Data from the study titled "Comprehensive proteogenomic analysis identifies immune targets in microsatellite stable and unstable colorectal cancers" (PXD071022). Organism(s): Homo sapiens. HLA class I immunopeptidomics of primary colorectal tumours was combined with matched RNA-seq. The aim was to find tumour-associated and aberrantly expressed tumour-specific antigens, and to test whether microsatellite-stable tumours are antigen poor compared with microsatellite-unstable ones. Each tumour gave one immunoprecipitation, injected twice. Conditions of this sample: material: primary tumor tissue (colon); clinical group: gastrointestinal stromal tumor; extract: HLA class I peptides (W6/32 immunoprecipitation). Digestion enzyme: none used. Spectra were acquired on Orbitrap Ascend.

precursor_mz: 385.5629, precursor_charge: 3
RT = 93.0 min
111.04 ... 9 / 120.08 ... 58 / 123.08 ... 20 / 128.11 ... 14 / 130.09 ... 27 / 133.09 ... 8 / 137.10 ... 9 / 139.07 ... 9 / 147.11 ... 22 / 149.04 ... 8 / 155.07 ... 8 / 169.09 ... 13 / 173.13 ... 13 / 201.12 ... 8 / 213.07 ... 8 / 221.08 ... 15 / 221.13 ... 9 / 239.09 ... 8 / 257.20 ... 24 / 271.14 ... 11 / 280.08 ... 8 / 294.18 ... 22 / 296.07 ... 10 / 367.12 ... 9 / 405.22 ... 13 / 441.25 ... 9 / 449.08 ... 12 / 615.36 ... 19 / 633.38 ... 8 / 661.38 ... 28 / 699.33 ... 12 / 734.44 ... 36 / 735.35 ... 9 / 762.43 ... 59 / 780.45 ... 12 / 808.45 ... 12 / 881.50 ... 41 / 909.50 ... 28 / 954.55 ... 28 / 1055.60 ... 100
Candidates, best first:
- VTFRPLFFK - firm
Elemental formula: C59H87N13O11 | Error: +1.8 ppm | Cleavages seen: 5 of 8 | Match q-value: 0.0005 | Source protein: HEAT repeat-containing protein 1 (HEATR1, Q9H583) | Residues: 1910-1918 | Protein's organism: Homo sapiens | Neutral mass: 1153.667 Da | Order not shown by the fragments: F3-L6
Assigned peaks: 147.11 -> y1 | 294.18 -> y2 | 441.25 -> y3 | 221.13 -> y3 2+ | 954.55 -> y7 | 1055.60 -> y8 | 201.12 -> b2 | 130.09 -> y1-NH3 | 173.13 -> a2 | 405.22 -> TFR internal | 120.08 -> immonium F